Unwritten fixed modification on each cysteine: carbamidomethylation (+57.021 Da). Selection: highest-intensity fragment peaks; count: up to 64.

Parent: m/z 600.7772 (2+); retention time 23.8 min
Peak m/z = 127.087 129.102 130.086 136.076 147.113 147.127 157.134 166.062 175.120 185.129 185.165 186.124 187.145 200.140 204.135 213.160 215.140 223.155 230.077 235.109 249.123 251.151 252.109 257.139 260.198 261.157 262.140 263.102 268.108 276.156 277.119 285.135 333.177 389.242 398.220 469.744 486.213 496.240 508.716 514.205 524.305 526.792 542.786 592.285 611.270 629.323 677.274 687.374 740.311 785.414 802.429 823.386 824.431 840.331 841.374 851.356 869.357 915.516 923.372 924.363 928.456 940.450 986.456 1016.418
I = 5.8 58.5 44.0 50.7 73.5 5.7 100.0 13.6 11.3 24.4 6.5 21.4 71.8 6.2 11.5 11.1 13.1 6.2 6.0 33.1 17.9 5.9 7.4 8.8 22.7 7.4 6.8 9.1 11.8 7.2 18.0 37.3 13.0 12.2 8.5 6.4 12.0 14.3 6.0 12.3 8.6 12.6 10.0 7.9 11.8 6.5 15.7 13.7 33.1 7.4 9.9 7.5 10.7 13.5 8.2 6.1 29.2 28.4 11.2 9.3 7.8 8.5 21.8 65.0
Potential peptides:
  AIFEEDYADK, probability 0.99
Mods: none; Chemical formula: C54H77N11O20; Calculated mass: 1199.5346 Da; Mass error: +4.3 ppm; Share of listed intensity explained: 51%; Cleavages seen: 8 of 9; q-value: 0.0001; Stretches of unproven order: A1-I2
Fragment matches: 147.113 = y1+ +K, 262.140 = y2+ +D, 333.177 = y3+ +A, 496.240 = y4+ +Y, 611.270 = y5+ +D, 740.311 = y6+ +E, 869.357 = y7+ +E, 1016.418 = y8+ +F, 508.716 = y8++, 185.129 = b2+ +AI, 129.102 = y1-H2O+, 130.086 = y1-NH3+, 157.134 = a2+, 235.109 = YA internal, 249.123 = FE-CO internal, 277.119 = FE internal, 136.076 = immonium Y
Further peaks fit a co-eluting peptide: DFNHYYTLK, 2+, precursor 600.79. Ions: 260.198 = y2+, 263.102 = b2+, 514.205 = b4+, 524.305 = y4+, 677.274 = b5+, 687.374 = y5+, 824.431 = y6+, 840.331 = b6+

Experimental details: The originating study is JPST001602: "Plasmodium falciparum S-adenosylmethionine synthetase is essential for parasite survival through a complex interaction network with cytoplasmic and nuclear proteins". Experimental condition: organism: Plasmodium falciparum; strain: NF54; extract: streptavidin pull-down of biotinylated proteins; method: nanoLC-MS/MS Orbitrap Exploris 480 DDA positive mode. Proteolysis was carried out with trypsin. Fragmentation used: HCD.